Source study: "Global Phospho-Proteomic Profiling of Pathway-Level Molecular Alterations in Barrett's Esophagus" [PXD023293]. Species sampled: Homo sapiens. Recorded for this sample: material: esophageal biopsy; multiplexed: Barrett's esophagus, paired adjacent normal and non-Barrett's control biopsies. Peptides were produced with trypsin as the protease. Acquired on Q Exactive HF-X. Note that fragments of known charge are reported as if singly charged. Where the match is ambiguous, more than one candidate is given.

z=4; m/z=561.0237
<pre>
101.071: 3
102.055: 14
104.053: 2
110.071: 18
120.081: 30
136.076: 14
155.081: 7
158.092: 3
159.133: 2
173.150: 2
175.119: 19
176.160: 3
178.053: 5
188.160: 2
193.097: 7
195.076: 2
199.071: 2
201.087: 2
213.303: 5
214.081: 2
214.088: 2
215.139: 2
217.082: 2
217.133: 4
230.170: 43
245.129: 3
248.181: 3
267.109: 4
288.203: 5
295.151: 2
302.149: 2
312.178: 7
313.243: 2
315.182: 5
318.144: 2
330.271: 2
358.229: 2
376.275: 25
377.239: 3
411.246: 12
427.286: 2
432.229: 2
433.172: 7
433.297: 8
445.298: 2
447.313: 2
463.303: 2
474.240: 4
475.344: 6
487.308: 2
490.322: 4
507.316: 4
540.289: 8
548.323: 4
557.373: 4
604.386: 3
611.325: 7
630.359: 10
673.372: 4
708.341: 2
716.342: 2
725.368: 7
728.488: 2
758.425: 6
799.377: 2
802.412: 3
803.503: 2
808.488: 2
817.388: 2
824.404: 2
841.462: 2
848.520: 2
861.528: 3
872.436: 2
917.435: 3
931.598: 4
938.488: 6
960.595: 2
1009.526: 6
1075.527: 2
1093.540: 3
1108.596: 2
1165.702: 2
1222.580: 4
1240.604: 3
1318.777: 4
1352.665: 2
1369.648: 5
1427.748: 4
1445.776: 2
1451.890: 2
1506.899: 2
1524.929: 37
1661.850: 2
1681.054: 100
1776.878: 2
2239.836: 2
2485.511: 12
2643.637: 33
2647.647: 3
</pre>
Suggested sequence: FPGYDSESK[TMT6plex]EFNAEVHR
Confidence in the match: secure
Modified residues: a TMT 6/10/11-plex tag on K9; Elemental formula: C97[13C]4H146N25[15N]O32; Intensity explained: 35%; Backbone bonds with an ion: 13 of 16; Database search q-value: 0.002; Measured neutral mass: 2240.066 Da
Ions assigned:
102.055	immonium E
110.071	immonium H
120.081	immonium F
136.076	immonium Y
158.092	y_1-NH3
175.119	y_1
217.133	a_2
230.170	whole tag
245.129	b_2
295.151	y_2-NH3
302.149	b_3
312.178	y_2
318.144	int PGY
411.246	y_3
433.172	int PGYD
540.289	y_4
611.325	y_5
708.341	y_6-NH3
725.368	y_6
872.436	y_7
1240.604	b_9
1369.648	b_10
1427.748	y_10-H2O
1445.776	y_10
1661.850	y_12
1776.878	y_13